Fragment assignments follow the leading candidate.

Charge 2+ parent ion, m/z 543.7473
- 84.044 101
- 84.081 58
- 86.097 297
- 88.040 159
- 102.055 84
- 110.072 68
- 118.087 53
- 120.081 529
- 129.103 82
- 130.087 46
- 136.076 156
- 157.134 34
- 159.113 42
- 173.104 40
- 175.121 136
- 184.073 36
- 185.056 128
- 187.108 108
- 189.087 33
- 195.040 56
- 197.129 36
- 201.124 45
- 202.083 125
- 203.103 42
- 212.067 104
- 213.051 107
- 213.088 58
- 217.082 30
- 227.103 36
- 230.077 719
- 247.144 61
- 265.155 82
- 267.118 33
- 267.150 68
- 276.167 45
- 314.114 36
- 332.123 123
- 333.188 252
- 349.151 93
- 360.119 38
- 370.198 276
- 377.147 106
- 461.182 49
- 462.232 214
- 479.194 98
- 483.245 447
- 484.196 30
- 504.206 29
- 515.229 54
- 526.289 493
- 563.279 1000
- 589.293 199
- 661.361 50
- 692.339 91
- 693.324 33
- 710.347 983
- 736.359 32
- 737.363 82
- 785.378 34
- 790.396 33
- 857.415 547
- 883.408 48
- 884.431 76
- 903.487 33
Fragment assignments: 563.279 (y5), 710.347 (y6), 230.077 (b2), 857.415 (y7), 120.081 (Imm-F), 333.188 (y3), 462.232 (y4), 88.040 (a1), 175.121 (y1), 202.083 (a2), 213.051 (b2-NH3), 377.147 (b3), 212.067 (b2-H2O), 84.044 (Imm-E-H2O), 349.151 (a3), 692.339 (y6-H2O), 102.055 (Imm-E), 276.167 (y2), 360.119 (b3-NH3), 693.324 (y6-NH3)
Ranked matches:
1. DNFFTEGTR	confident, 99%
Modified residues: none
Formula: C47H67N13O17
Matched intensity: 58%
Bonds covered: 7 of 8
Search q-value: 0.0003
Protein match: Unconventional myosin-X (MYO10, Q9HD67)
Organism: Homo sapiens
Stretches of unproven order: D1-N2

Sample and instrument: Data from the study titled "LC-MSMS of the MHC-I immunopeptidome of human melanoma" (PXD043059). Biological source: Homo sapiens. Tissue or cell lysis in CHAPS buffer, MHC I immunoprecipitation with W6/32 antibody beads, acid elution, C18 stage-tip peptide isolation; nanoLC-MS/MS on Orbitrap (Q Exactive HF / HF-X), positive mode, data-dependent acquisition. Sample conditions: extract: MHC class I immunoprecipitated peptides. There was no protease digestion in this experiment.